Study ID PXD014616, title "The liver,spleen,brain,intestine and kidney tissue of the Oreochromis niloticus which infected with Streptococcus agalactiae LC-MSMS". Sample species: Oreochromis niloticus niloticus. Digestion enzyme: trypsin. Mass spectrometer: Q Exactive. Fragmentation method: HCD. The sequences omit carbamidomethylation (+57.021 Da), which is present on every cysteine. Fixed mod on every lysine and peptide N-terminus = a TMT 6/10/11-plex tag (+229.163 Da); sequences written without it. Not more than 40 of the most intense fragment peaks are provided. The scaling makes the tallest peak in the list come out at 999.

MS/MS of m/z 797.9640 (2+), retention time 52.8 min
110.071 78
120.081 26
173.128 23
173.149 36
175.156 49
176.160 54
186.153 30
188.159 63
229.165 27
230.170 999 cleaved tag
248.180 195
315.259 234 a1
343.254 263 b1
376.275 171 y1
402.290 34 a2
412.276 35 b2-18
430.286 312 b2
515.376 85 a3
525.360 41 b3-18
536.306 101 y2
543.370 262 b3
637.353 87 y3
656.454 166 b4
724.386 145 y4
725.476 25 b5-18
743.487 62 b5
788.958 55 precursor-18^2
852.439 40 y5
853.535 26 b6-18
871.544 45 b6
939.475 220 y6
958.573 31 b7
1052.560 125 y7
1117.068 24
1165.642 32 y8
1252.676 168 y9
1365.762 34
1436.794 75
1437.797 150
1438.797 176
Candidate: ISIISQSTCK
Match confidence: 0.99
Next best: none found
PTMs: only the fixed ones
Monoisotopic mass: 1593.9166 Da
Bonds covered: 9 of 9
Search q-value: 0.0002
Protein match: Tryptase-2 (LOC100712464, I3JG73)
Residues: 183-192
Neutral mass: 1593.913 Da
Order not shown by the fragments: none